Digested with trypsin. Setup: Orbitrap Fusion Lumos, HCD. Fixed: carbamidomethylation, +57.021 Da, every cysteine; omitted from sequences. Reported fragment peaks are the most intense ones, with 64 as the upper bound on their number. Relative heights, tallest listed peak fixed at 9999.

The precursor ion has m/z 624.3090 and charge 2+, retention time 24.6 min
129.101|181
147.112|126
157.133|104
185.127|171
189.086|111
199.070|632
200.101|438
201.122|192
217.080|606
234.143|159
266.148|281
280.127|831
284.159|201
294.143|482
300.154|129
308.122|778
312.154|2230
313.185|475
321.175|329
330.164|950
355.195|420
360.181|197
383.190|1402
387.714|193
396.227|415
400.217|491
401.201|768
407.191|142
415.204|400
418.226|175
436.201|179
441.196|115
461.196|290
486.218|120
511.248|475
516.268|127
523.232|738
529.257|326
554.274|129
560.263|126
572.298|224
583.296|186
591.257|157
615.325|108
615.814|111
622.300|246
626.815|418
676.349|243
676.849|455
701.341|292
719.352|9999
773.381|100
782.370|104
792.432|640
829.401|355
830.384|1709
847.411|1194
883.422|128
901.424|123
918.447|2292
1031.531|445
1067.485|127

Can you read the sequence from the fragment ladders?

Precursor m/z 624.3090 at 2+ works out to 1246.603 Da neutral mass.

y series, read from the C-terminus, beginning at water plus a proton (19.018):
y1 147.112: +128.094 = K
y2 234.143: +87.031 = S
y3 321.175: +87.032 = S
y4 436.201: +115.026 = D
y5 523.232: +87.031 = S
y6 622.300: +99.068 = V
y7 719.352: +97.052 = P
y8 847.411: +128.059 = Q
y9 918.447: +71.036 = A
y10 1031.531: +113.084 = L/I
Difference between MH+ and the last y ion: 216.08 = a gap, perhaps D + T, or E + S

Here is the b series, read from the N-terminus and starting from a proton (1.007):
b2 217.080: +216.073 = a gap, perhaps D + T, or E + S
b3 330.164: +113.084 = L/I
b4 401.201: +71.037 = A
b5 529.257: +128.056 = Q

So far the sequence reads [216.073 Da]LAQPVSDSSK, with masses in place of the unread parts. Leu and Ile weigh the same, so both are written L.

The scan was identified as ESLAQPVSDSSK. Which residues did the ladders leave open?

ES weighs 216.075, for the gap of 216.073.
Calculated mass 1246.604 Da; observed 1246.603 Da.

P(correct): 99%
Fragment ions: y1-H2O (129.101), y1 (147.112), int(LA-CO) (157.133), int(LA) (185.127), a2 (189.086), b2-H2O (199.070), int(AQ) (200.101), int(SL) (201.122), b2 (217.080), y2 (234.143), int(PVS-H2O) (266.148), int(PVS) (284.159), b3-H2O (312.154), int(LAQ) (313.185), y3 (321.175), b3 (330.164), y7++ (360.181), b4-H2O (383.190), int(SLAQ) (400.217), b4 (401.201), y8-H2O++ (415.204), y4 (436.201), int(PVSDS) (486.218), b5-H2O (511.248), y10++ (516.268), y5 (523.232), b5 (529.257), y6 (622.300), y7-H2O (701.341), y7 (719.352), y8-H2O (829.401), y8-NH3 (830.384), y8 (847.411), y9-NH3 (901.424), y9 (918.447), y10 (1031.531)